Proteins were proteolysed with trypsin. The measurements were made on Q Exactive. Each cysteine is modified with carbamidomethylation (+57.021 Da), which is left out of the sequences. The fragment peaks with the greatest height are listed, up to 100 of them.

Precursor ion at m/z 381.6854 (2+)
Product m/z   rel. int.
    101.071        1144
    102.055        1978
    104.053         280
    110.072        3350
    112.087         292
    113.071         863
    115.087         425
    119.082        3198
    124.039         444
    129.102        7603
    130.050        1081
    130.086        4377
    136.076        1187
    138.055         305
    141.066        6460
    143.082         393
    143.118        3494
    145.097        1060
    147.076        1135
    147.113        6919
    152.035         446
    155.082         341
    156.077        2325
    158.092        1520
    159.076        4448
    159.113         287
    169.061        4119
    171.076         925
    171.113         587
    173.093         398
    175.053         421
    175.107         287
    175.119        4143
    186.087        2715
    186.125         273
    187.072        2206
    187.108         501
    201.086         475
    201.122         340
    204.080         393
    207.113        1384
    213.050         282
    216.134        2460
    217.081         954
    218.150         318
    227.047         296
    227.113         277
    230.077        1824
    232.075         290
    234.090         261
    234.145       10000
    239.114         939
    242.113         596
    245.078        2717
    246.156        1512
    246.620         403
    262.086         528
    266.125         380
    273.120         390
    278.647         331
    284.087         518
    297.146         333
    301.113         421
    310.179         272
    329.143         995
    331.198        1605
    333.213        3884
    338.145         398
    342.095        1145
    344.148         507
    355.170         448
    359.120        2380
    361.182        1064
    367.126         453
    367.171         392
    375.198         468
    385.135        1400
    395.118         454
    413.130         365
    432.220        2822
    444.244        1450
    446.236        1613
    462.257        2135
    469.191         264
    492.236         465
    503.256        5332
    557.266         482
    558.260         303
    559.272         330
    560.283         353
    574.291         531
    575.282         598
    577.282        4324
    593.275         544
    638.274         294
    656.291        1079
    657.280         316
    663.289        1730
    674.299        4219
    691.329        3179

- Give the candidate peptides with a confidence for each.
  ANDEVSK, probability 0.99

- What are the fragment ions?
  y2 234.15
y1-H2O 129.10
y1 147.11
y1-NH3 130.09
y5 577.28
y6-NH3 674.30
b2-NH3 169.06
y3 333.21
y6 691.33
b2 186.09
y2-H2O 216.13
internal NDE 359.12
y4 462.26
E immonium 102.06
a2 158.09
y4-H2O 444.24
b3-NH3 284.09
internal DEV 344.15
b3 301.11
a3 273.12
b4-NH3 413.13
y5-H2O 559.27